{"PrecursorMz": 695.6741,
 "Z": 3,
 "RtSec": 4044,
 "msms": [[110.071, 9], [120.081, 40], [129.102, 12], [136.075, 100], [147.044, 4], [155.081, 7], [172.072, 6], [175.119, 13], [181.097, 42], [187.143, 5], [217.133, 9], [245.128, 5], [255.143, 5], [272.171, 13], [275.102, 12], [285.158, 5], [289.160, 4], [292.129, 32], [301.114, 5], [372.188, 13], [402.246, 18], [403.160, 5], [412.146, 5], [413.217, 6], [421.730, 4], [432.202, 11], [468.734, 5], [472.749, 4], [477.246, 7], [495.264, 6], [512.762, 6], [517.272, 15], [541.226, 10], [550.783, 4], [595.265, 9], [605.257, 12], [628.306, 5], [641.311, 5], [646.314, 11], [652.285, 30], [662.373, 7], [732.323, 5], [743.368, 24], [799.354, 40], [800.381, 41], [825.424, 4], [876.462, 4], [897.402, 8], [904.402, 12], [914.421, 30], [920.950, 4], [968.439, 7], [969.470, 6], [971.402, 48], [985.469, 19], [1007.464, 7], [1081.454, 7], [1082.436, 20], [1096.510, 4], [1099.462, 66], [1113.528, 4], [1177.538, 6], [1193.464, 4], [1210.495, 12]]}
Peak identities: y1 at 175.12; y2 at 289.16; y3 at 402.25; y4 at 517.27; y5 at 646.31; y6 at 743.37; y6^2 at 372.19; y9 at 985.47; y10 at 1113.53; y16^2 at 920.95; y17^2 at 969.47; b2 at 245.13; b5^2 at 272.17; b9^2 at 550.78; y5-H2O at 628.31; y8-NH3 at 897.40; y9-NH3 at 968.44; y10-NH3 at 1096.51; b6-H2O at 662.37; a2 at 217.13; internal PG at 155.08; internal NG at 172.07; imm(H) at 110.07; imm(F) at 120.08; imm(Y) at 136.08
Peptide candidates:
#1 FPGIKHEYQANGPEDLNR [99%]
Mods: none
Calculated monoisotopic mass: 2084.0076 Da
Matched intensity: 39%
Cleavages seen: 11 of 17
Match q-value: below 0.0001
Species: Mus musculus
Neutral mass: 2084.000 Da
Residues the ladder does not order: G3-K5, H6-Y8, A10-G12
Apparently also in the isolation window: YQQGDFGYC(cam)PR, charge 2, m/z 695.80; its peaks: b2 at 292.13; y3 at 432.20; y4 at 595.27; y5 at 652.29; y6 at 799.35; y8 at 971.40; y9 at 1099.46

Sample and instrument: Species: Mus musculus. The study asks how changes in global protein synthesis rates alter protein degradation and dilution rates in mammalian cells. It combines live-cell imaging and modelling with label-free proteomics of mouse fibroblasts (NIH/3T3) and mouse embryonic stem cells (CGR8) treated with cycloheximide or DMSO vehicle. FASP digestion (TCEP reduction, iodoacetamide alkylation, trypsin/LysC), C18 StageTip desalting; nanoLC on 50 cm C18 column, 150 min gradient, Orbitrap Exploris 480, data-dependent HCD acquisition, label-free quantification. Proteins were proteolysed with trypsin. Fragmentation: HCD; instrument: Orbitrap Exploris 480.